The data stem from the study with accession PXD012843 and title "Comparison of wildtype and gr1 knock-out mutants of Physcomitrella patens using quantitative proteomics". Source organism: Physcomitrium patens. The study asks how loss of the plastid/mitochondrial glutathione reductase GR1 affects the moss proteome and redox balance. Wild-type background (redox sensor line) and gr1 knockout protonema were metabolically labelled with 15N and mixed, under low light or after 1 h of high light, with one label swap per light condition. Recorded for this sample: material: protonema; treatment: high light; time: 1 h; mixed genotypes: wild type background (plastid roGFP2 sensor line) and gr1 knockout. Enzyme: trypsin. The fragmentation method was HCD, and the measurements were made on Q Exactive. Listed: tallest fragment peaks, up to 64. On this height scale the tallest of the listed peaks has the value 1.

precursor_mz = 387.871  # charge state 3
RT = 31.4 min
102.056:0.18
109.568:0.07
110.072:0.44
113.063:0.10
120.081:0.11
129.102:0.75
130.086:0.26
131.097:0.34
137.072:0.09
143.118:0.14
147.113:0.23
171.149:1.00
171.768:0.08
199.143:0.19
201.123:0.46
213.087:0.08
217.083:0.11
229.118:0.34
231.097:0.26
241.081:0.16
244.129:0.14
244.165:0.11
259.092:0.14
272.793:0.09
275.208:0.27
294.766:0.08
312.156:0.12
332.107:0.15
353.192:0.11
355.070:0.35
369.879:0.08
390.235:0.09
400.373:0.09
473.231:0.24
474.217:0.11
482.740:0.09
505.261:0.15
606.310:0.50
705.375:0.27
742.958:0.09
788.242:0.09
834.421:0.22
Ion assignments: {"y1": 147.113, "y2": 275.208, "y3": 390.235, "y4": 505.261, "y5": 606.310, "y6": 705.375, "y6^2": 353.192, "y7": 834.421, "b2": 199.143, "y1-18": 129.102, "y1-17": 130.086, "y4-18^2": 244.129, "y8-18^2": 473.231, "a2": 171.149, "VT internal": 201.123, "TD internal": 217.083, "VE internal": 229.118, "EE-28 internal": 231.097, "EE-18 internal": 241.081, "EE internal": 259.092, "TDD internal": 332.107, "imm(E)": 102.056}
Hits: {"VVEEVTDDKK": 0.99}
PTMs: none | Elemental formula: C49H84N12O20 | Calculated monoisotopic mass: 1160.5925 Da | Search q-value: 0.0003 | Protein match: peptidylprolyl isomerase (LOC112296124, A0A7I4BKQ2) | Species: Physcomitrium patens | Neutral mass: 1160.591 Da